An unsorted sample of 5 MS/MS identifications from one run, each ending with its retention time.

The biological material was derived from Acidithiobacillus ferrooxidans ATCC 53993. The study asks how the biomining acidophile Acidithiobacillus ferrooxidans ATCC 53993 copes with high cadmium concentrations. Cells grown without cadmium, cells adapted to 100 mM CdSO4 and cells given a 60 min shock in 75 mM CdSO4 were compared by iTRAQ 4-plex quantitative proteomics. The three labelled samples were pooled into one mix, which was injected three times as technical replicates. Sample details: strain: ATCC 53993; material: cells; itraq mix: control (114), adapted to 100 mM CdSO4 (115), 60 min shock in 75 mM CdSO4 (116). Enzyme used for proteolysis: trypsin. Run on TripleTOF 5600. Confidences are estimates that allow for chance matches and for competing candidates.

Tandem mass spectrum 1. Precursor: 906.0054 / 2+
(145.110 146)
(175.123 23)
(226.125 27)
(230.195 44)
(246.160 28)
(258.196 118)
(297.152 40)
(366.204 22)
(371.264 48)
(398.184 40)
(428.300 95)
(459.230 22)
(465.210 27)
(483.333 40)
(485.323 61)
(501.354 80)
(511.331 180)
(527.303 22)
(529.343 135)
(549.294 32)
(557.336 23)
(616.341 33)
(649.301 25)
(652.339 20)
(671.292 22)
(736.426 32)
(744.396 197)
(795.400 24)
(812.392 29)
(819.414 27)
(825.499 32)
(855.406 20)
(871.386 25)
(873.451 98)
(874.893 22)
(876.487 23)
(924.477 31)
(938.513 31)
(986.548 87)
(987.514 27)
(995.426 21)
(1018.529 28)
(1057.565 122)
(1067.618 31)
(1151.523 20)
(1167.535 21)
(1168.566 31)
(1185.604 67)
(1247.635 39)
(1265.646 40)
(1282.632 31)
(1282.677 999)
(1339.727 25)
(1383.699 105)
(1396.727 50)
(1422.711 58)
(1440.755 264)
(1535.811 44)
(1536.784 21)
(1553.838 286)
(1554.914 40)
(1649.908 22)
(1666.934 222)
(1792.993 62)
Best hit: [iTRAQ4plex]-ILGTPQALEGAQEIAR
Posterior probability: 0.99
Peaks accounted for: 145.110 whole tag, 230.195 a1, 246.160 y2, 258.196 b1, 428.300 b3, 501.354 a4, 511.331 b4-H2O, 529.343 b4, 616.341 y5, 744.396 y7, 825.499 b7, 873.451 y8, 1057.565 y10, 1067.618 b9, 1185.604 y11, 1265.646 y12-NH3, 1282.677 y12, 1383.699 y13, 1422.711 y14-H2O, 1440.755 y14, 1535.811 y15-H2O, 1536.784 y15-NH3, 1553.838 y15
RT: 105.2 min

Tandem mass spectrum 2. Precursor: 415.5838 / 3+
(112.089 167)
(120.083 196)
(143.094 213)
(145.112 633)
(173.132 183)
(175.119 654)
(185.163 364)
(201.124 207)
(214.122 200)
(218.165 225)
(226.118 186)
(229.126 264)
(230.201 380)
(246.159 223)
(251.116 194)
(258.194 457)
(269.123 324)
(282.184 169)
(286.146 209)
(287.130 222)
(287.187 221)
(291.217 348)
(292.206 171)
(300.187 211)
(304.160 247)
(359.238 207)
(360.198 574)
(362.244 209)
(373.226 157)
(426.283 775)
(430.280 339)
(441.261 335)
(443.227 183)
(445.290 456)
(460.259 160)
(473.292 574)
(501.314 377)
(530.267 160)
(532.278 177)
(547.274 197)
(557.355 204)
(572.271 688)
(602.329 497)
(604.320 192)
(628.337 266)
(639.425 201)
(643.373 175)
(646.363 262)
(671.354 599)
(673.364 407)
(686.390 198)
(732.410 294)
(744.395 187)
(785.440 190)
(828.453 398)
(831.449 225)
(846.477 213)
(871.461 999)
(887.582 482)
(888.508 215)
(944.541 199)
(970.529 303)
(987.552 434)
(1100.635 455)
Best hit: [iTRAQ4plex]-TNLEAAAAIAR
Posterior probability: 0.90
Peaks accounted for: 175.119 y1, 218.165 a1, 229.126 y2-NH3, 246.159 b1, 359.238 y3, 360.198 b2, 430.280 y4, 445.290 a3, 473.292 b3, 501.314 y5, 602.329 b4, 673.364 b5, 744.395 b6
RT: 65.4 min

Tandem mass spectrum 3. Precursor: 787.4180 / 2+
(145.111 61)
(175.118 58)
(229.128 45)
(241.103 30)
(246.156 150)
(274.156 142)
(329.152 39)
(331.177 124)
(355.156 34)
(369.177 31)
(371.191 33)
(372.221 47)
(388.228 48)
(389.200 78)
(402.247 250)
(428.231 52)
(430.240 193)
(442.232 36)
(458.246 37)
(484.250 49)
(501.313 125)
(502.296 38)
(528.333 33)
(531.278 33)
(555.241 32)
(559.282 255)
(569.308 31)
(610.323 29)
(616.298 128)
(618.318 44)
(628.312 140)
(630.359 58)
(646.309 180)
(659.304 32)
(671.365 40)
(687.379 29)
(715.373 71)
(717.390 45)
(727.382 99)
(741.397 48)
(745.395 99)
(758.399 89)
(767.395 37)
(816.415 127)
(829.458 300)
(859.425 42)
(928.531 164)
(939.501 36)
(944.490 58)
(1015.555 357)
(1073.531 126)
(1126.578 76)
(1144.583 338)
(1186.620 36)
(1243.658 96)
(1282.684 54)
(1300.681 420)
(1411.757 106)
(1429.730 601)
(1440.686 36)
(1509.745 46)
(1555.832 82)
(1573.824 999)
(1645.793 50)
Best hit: [iTRAQ4plex]-EGVESVAQELAAAR
Posterior probability: 0.99
Peaks accounted for: 145.111 whole tag, 175.118 y1, 229.128 y2-NH3, 246.156 y2, 274.156 b1, 331.177 b2, 371.191 y7-NH3 2+, 388.228 y4, 402.247 a3, 430.240 b3, 442.232 internal-AQEL, 501.313 y5, 559.282 b4, 618.318 a5, 628.312 b5-H2O, 630.359 y6, 646.309 b5, 717.390 a6, 727.382 b6-H2O, 741.397 y7-NH3, 745.395 b6, 816.415 b7, 829.458 y8, 928.531 y9, 944.490 b8, 1015.555 y10, 1073.531 b9, 1126.578 y11-H2O, 1144.583 y11, 1186.620 b10, 1243.658 y12, 1282.684 y13-H2O, 1300.681 y13, 1573.824 precursor
RT: 95.8 min

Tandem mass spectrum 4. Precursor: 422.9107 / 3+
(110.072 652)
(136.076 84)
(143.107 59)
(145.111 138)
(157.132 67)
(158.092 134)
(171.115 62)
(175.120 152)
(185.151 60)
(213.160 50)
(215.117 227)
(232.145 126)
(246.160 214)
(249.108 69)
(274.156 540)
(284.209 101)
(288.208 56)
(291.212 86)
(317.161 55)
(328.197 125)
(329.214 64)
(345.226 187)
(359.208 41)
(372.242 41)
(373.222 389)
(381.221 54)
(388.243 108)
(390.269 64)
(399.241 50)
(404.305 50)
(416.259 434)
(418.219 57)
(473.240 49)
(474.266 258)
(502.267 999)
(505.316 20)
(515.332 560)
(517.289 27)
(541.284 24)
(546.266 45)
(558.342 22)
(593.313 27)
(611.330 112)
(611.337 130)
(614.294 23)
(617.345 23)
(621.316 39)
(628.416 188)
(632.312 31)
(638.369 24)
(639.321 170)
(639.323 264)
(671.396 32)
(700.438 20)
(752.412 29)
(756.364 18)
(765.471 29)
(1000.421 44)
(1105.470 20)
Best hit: [iTRAQ4plex]-EVEHLVALGR
Posterior probability: 0.99
Peaks accounted for: 110.072 H immonium, 145.111 whole tag, 158.092 y1-NH3, 171.115 internal-VA, 175.120 y1, 213.160 internal-LV, 215.117 y2-NH3, 246.160 a1, 274.156 b1, 328.197 y3-NH3, 345.226 y3, 373.222 b2, 399.241 y4-NH3, 416.259 y4, 474.266 a3, 502.267 b3, 515.332 y5, 611.330 a4, 621.316 b4-H2O, 628.416 y6, 639.321 b4, 752.412 b5, 765.471 y7
RT: 66.6 min

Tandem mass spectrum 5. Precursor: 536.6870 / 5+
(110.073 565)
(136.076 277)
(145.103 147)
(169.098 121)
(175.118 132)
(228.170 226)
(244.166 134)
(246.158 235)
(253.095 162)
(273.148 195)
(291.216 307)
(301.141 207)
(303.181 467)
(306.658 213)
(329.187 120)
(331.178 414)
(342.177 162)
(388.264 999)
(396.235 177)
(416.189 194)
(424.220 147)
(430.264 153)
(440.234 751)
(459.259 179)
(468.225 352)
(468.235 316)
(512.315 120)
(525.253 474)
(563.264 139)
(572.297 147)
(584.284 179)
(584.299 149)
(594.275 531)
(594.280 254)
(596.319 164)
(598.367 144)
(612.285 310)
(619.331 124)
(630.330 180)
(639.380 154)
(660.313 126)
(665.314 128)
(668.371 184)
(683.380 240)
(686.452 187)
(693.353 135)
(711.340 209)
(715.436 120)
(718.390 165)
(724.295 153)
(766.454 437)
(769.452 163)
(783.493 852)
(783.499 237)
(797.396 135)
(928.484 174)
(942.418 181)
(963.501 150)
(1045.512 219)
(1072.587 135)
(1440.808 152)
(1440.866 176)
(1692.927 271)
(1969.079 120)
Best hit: [iTRAQ4plex]-GEHGSVIYHDGRETTIPAARPK[iTRAQ4plex]
Posterior probability: 0.99
Peaks accounted for: 110.073 H immonium, 136.076 Y immonium, 169.098 internal-PA, 253.095 internal-HD, 291.216 y1, 303.181 a2, 331.178 b2, 388.264 y2, 396.235 internal-PAAR, 440.234 a3, 468.235 b3, 525.253 b4, 594.275 b5-H2O, 612.285 b5, 619.331 y15 3+, 686.452 y5, 693.353 b6-H2O, 711.340 b6, 766.454 y6-NH3, 783.493 y6, 928.484 y15 2+, 1440.866 y12, 1692.927 y14, 1969.079 y16
RT: 47.7 min